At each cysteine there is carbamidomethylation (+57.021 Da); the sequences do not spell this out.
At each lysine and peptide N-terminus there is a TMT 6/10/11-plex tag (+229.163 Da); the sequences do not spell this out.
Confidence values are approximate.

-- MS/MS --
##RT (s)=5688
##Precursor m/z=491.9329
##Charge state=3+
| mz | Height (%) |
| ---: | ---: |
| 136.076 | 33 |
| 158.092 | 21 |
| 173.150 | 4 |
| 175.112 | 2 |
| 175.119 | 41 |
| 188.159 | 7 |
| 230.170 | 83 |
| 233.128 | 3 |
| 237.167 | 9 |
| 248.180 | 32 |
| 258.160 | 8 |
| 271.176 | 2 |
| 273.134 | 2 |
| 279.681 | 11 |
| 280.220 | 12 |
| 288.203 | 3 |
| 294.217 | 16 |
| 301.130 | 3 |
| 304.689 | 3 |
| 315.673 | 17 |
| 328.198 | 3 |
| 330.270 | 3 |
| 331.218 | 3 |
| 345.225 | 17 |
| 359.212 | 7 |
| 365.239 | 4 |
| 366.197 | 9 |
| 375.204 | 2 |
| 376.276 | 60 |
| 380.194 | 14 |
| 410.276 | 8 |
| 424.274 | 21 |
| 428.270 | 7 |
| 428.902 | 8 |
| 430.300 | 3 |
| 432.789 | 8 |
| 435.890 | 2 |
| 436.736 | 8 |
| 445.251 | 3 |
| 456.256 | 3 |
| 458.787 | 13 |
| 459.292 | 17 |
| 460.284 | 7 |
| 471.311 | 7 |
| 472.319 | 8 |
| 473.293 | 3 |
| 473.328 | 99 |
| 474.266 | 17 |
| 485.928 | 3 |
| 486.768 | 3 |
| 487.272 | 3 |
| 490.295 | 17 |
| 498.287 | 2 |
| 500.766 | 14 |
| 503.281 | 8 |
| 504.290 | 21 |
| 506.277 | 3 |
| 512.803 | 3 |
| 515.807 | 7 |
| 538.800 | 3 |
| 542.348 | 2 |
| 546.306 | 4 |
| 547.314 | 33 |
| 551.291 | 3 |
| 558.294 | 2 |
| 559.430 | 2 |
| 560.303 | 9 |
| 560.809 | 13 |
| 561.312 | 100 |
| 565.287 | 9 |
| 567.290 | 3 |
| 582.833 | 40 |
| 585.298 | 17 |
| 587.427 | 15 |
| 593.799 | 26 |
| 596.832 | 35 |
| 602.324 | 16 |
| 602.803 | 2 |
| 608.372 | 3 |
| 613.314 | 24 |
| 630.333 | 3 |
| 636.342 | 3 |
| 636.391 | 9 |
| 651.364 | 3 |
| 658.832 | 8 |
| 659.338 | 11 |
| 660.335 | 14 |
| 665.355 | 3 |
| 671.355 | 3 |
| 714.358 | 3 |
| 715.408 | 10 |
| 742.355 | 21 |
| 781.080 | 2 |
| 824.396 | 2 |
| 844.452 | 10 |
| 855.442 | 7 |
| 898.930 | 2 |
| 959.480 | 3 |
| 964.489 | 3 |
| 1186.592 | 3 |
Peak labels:
y1	175.12
y2	288.20
y3	345.23
y4	474.27
y5	602.32
y6	715.41
y7	844.45
y8	959.48
y9^2	558.29
b1	359.21
b2^2	258.16
b3^2	315.67
b4^2	380.19
b5^2	436.74
b6^2	500.77
b7^2	565.29
b8	1186.59
b8^2	593.80
y1-NH3	158.09
y2-NH3	271.18
y3-NH3	328.20
y4-H2O	456.26
y5-NH3	585.30
b2-NH3	498.29
b3-NH3	613.31
b4-NH3	742.36
b5-NH3	855.44
a1	331.22
precursor-H2O^3	485.93
intact tag	230.17
Candidate: ERDELQEGLR
Assignment confidence: 99%
Modifications: only the fixed ones
Chemical formula: C58[13C]4H105N18[15N]O22
Monoisotopic mass: 1472.7786 Da
Precursor error: -1.2 ppm
Backbone bonds with an ion: 9 of 9
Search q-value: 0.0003
Protein match: Rab GTPase-binding effector protein 2 (RABEP2, Q9H5N1)
Order taken from the database: none

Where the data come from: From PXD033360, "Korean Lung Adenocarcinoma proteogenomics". The sample material stems from Homo sapiens. Recorded for this sample: material: lung tissue; clinical group: never-smoker lung adenocarcinoma without EGFR or ALK alteration; extract: tryptic peptides, high-pH reversed-phase fraction, global proteome; fraction: 22. Peptides were produced with trypsin as the protease. Mass spectrometer: Q Exactive. Fragmentation method: HCD.